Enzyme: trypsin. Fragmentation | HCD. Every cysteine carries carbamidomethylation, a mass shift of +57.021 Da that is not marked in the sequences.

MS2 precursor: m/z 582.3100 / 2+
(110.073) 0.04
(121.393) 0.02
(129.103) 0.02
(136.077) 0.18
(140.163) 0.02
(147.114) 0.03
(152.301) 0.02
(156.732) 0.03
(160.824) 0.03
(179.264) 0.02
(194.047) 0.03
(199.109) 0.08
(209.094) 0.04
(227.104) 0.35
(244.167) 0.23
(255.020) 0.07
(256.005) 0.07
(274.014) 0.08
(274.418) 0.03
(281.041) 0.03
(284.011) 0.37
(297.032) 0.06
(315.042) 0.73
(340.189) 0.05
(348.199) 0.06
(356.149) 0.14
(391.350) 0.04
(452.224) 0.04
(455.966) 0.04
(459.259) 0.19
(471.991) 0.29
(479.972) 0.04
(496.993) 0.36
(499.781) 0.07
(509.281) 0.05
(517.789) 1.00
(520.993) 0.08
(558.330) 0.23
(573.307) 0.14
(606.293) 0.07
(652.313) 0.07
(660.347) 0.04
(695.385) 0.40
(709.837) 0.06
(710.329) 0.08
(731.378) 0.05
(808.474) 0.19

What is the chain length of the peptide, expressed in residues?
Residues: 10.

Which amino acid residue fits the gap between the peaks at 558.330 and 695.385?
The residue matching the gap of 137.055 is histidine (H), residue mass 137.059.

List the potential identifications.
[Acetyl]-SPEIHVTNPK
Certainty: confident, 99%

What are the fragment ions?
147.114 y1
244.167 y2
459.259 y4
558.330 y5
695.385 y6
348.199 y6^2
808.474 y7
517.789 y9^2
227.104 b2
356.149 b3
606.293 b5
129.103 y1-H2O
509.281 y9-NH3^2
209.094 b2-H2O
199.109 a2
573.307 precursor-H2O^2
340.189 int(PEI)
110.073 immonium H

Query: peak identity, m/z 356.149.
m/z 356.149 represents b3, namely the first 3 residues (SPE), charge 1+.

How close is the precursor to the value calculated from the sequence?
m/z calculated: 582.3064. Resulting error: +6.2 ppm.